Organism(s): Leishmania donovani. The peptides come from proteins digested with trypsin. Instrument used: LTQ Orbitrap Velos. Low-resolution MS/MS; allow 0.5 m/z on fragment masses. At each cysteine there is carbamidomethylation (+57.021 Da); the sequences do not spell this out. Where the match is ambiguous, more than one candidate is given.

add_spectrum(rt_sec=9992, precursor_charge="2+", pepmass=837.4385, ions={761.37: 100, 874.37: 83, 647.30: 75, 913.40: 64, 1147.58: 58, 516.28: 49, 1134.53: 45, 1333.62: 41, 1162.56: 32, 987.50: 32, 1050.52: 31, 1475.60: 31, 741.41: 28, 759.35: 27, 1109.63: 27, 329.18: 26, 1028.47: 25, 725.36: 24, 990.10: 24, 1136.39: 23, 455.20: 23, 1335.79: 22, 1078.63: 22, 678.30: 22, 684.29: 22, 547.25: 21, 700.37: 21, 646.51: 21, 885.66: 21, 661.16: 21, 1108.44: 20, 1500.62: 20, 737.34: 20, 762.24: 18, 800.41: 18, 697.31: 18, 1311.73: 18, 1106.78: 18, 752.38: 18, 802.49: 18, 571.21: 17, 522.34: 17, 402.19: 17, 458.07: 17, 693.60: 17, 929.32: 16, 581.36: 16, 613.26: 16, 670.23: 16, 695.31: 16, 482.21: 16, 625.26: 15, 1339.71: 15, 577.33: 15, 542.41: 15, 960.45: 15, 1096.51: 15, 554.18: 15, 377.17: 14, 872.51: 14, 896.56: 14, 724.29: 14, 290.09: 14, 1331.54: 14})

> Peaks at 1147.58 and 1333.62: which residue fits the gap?
They sit 186.04 apart, and that matches tryptophan (W) (residue mass 186.08).

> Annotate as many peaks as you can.
- 402.19: y_3
- 516.28: y_4
- 647.30: y_5
- 761.37: y_6
- 874.37: y_7
- 987.50: y_8
- 1147.58: y_9
- 1333.62: y_10
- 800.41: b_6
- 913.40: b_7
- 670.23: b_5-NH3
- 762.24: y_6 13C

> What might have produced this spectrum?
VLQWCLLNMNNLR [firm]

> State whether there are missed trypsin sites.
No.

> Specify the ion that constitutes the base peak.
The identity of the m/z 761.37 peak is y_6: the last 6 residues (NMNNLR), charge 1+.

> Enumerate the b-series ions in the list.
b6 and b7.

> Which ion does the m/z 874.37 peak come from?
The signal at m/z 874.37 is annotated y_7: the last 7 residues (LNMNNLR), charge 1+.